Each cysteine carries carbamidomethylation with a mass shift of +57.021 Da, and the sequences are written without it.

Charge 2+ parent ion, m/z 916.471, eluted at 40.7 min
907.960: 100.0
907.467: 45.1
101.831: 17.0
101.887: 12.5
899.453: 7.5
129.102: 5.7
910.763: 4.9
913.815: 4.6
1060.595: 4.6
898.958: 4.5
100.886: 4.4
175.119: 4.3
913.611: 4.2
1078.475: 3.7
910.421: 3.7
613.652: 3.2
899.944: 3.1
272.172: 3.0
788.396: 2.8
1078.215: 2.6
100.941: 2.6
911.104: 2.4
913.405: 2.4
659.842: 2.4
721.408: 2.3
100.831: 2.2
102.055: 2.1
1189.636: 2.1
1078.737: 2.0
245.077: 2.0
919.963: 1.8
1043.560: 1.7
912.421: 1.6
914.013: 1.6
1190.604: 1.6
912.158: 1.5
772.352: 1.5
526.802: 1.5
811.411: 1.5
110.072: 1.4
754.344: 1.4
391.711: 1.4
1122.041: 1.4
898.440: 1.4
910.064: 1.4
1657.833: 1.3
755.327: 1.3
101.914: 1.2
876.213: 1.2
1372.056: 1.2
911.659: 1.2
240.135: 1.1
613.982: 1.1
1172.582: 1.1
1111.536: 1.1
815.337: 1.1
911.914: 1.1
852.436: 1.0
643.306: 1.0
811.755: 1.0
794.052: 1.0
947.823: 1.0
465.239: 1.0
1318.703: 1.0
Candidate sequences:
- QKQEEEPLEVQRYR (confidence 0.99)
Chemical formula: C78H126N24O27 | Theoretical neutral mass: 1830.9224 Da | Explained intensity: 58% | Bonds covered: 7 of 13 | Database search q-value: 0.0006 | Observed mass: 1830.927 Da | Residues whose order the peaks leave open: Q3-E4, P7-E9, V10-Y13
Ion assignments: 102.055 -> imm E, 175.119 -> y1, 240.135 -> b2-NH3, 643.306 -> b5, 659.842 -> y10++, 721.408 -> y5, 754.344 -> b6-H2O, 755.327 -> b6-NH3, 772.352 -> b6, 788.396 -> y12++, 852.436 -> y13++, 907.467 -> precursor-H2O++, 907.960 -> precursor-NH3++, 1043.560 -> y8-NH3, 1060.595 -> y8, 1111.536 -> b9, 1189.636 -> y9, 1657.833 -> b13

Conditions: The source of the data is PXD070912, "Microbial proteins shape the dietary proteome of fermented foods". Digestion protease: trypsin. Fragment spectra were generated by HCD and measured on Orbitrap Exploris 480.